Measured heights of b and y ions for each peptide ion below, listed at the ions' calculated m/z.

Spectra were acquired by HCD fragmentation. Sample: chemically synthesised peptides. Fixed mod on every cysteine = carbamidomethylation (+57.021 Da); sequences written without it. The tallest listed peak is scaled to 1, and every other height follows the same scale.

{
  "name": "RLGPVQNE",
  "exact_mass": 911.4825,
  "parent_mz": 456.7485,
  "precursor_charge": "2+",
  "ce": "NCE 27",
  "Mz": [148.060, 212.637, 262.103, 262.171, 270.192, 326.200, 327.214, 383.222, 390.162, 424.267, 523.335, 586.283, 643.305, 651.394, 765.437],
  "intensity": [0.170, 0.110, 0.350, 0.070, 0.080, 0.070, 0.300, 0.030, 0.050, 0.050, 1.000, 0.010, 0.010, 0.870, 0.190],
  "annotation": ["y(1)", "b(4) 2+", "y(2)", "b(5) 2+", "b(2)", "b(6) 2+", "b(3)", "b(7) 2+", "y(3)", "b(4)", "b(5)", "y(5)", "y(6)", "b(6)", "b(7)"]
}

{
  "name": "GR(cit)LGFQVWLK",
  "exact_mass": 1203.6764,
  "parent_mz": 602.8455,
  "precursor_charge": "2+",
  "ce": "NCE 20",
  "Mz": [147.113, 215.114, 260.197, 328.198, 446.276, 495.792, 545.345, 574.335, 673.403, 820.472, 877.493, 990.577, 1058.578],
  "intensity": [0.190, 0.510, 0.160, 0.390, 0.190, 0.410, 0.050, 0.190, 0.180, 0.220, 1.000, 0.820, 0.050],
  "annotation": ["y(1)", "b(2)", "y(2)", "b(3)", "y(3)", "y(8) 2+", "y(4)", "y(9) 2+", "y(5)", "y(6)", "y(7)", "y(8)", "b(9)"]
}

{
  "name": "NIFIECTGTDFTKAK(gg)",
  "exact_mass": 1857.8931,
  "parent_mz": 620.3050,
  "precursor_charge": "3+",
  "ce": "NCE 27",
  "Mz": [228.134, 261.156, 332.193, 354.706, 375.203, 460.288, 488.287, 561.336, 621.793, 686.314, 708.404, 742.856, 816.390, 823.431, 924.479, 981.500, 1082.548, 1242.578, 1371.621],
  "intensity": [1.000, 0.990, 0.340, 0.130, 0.670, 0.380, 0.190, 0.750, 0.150, 0.430, 0.610, 0.270, 0.990, 0.840, 0.350, 0.580, 0.440, 0.360, 0.230],
  "annotation": ["b(2)", "y(1)", "y(2)", "y(5) 2+", "b(3)", "y(3)", "b(4)", "y(4)", "y(10) 2+", "y(11) 2+", "y(5)", "y(12) 2+", "y(13) 2+", "y(6)", "y(7)", "y(8)", "y(9)", "y(10)", "y(11)"]
}